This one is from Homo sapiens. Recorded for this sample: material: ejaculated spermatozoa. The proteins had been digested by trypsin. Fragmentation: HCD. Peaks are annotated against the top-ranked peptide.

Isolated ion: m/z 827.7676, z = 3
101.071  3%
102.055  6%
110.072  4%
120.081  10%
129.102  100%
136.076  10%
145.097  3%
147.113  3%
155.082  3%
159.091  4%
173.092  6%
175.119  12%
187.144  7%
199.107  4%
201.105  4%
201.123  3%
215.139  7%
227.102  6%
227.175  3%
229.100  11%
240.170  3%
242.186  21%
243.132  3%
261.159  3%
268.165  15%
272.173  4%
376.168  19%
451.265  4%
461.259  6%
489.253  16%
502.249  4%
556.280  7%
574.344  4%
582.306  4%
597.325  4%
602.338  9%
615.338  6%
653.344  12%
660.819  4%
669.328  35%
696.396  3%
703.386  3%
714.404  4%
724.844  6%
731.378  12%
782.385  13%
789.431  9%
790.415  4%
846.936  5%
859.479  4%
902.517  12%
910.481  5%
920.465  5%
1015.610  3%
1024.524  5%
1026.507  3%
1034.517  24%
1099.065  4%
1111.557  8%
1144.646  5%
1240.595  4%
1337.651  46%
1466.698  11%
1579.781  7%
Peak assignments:
immonium E: 102.055
immonium F: 120.081
immonium Y: 136.076
a2: 145.097
b2-H2O: 155.082
b2: 173.092
y1: 175.119
int. TL-CO: 187.144
int. EP-CO: 199.107
int. PM-CO: 201.105
int. TL: 215.139
int. EP: 227.102
int. LL: 227.175
int. PM: 229.100
int. LK: 242.186
int. LE: 243.132
int. FL: 261.159
b3-H2O: 268.165
int. PMF: 376.168
y3: 451.265
int. PMFL: 489.253
y9(2+): 556.280
y4: 582.306
int. PMFLL: 602.338
y5: 653.344
y11-NH3(2+): 660.819
y11(2+): 669.328
y12-H2O(2+): 724.844
int. PMFLLE: 731.378
y6: 782.385
b7: 789.431
y14(2+): 846.936
b8: 902.517
y7: 910.481
y15(2+): 920.465
b9: 1015.610
y8: 1024.524
y17(2+): 1034.517
y9: 1111.557
b10: 1144.646
y10: 1240.595
y11: 1337.651
y12: 1466.698
y13: 1579.781
Hits: {"ATLKPMFLLEPESNKEAMYIR": 0.99}
Elemental formula: C112H181N27O32S2
Error: +0.1 ppm
Backbone bonds with an ion: 16 of 20
Organism: Homo sapiens
Measured neutral mass: 2480.281 Da